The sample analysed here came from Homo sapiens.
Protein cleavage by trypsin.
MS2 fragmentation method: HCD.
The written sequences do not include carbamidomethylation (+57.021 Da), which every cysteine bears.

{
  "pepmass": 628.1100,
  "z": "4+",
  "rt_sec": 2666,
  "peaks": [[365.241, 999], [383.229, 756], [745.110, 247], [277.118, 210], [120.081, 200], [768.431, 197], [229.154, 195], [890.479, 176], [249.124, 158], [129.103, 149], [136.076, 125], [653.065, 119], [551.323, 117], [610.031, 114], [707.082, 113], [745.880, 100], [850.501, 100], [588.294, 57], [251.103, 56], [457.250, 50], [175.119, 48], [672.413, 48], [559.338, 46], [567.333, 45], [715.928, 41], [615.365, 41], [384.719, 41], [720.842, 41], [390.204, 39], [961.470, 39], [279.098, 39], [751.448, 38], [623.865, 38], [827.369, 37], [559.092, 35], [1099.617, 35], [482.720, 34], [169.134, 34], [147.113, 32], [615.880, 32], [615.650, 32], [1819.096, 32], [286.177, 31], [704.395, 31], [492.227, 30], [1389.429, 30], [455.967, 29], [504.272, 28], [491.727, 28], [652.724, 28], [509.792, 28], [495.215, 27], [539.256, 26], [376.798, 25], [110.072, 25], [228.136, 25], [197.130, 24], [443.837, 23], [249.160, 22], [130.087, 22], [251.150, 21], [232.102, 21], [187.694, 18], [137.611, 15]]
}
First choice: FELYKKAQASLKSGLDLRSVVR as its M+1 isotope (confidence 0.85); FELYKKAQ[+0.9840]ASLKSGLDLRSVVR (confidence 0.05)
Chemical formula: C113H190N32O32; Matched intensity: 46%; Bonds covered: 9 of 21; Source protein: MOB kinase activator 3C (MOB3C, Q70IA8); Location: 28-49; Protein's organism: Homo sapiens; Precursor neutral mass: 2508.411 Da (M+1 peak)
Ion assignments (top candidate): 365.241 [y6++], 277.118 [b2+], 120.081 [imm F], 890.479 [b16++], 249.124 [a2+], 136.076 [imm Y], 551.323 [y10++], 610.031 [y17+++], 707.082 [y19+++], 850.501 [y16++], 175.119 [y1+], 567.333 [y16+++], 615.365 [y11++], 390.204 [b3+], 286.177 [int SVV], 704.395 [b12++], 652.724 [y18+++]